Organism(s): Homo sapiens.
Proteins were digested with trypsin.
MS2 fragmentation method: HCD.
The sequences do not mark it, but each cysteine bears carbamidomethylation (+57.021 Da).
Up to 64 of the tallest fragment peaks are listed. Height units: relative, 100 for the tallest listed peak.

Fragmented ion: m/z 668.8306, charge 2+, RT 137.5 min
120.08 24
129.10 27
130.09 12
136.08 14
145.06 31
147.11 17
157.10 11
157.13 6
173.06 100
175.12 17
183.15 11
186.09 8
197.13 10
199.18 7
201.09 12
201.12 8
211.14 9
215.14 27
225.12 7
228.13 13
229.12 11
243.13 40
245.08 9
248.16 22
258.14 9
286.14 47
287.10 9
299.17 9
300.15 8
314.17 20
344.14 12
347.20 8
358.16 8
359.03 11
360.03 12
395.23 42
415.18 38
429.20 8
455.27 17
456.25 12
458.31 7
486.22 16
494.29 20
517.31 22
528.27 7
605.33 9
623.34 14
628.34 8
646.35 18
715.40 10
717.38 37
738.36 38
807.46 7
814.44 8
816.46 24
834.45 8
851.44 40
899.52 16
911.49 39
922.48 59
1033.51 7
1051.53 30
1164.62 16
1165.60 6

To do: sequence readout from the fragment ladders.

The 2+ precursor at m/z 668.8306 corresponds to a neutral mass of 1335.647 Da.

y series, read from the C-terminus, beginning at water plus a proton (19.018):
y1 147.11: +128.09 = K
y2 248.16: +101.05 = T
y3 395.23: +147.07 = F
y4 494.29: +99.06 = V
y5 623.34: +129.05 = E
y6 738.36: +115.02 = D
y7 851.44: +113.08 = L/I
y8 922.48: +71.04 = A
y9 1051.53: +129.05 = E
y10 1164.62: +113.09 = L/I
Subtracting the last y ion from MH+: 172.03 = a gap, perhaps D + G

Stepping through the b ions from the N-terminus, beginning from a proton (1.007):
b? 173.06: +172.05 = a gap, perhaps D + G
b? 286.14: +113.08 = L/I
b? 415.18: +129.04 = E
b? 486.22: +71.04 = A

Result: [gap 172.05]LEALDEVFTK, incomplete where a mass is shown. Read L as L or I.

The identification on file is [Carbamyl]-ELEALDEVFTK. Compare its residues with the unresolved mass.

[Carbamyl]-E weighs 172.048, for the gap of 172.05.
Total: 1335.656 Da calculated, 1335.647 Da from the precursor.

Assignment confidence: almost certain, 99%
Peaks accounted for: 147.11 y1; 248.16 y2; 395.23 y3; 494.29 y4; 623.34 y5; 738.36 y6; 851.44 y7; 922.48 y8; 1051.53 y9; 1164.62 y10; 173.06 b1; 286.14 b2; 415.18 b3; 486.22 b4; 129.10 y1-H2O; 130.09 y1-NH3; 605.33 y5-H2O; 1033.51 y9-H2O; 145.06 a1; 258.14 a2; 201.09 EA internal; 201.12 LD-CO internal; 215.14 LE-CO internal; 225.12 LE-H2O internal; 229.12 LD internal; 243.13 LE internal; 245.08 DE internal; 300.15 ALD internal; 314.17 LEA internal; 344.14 DEV internal; 429.20 EALD internal; 120.08 imm. F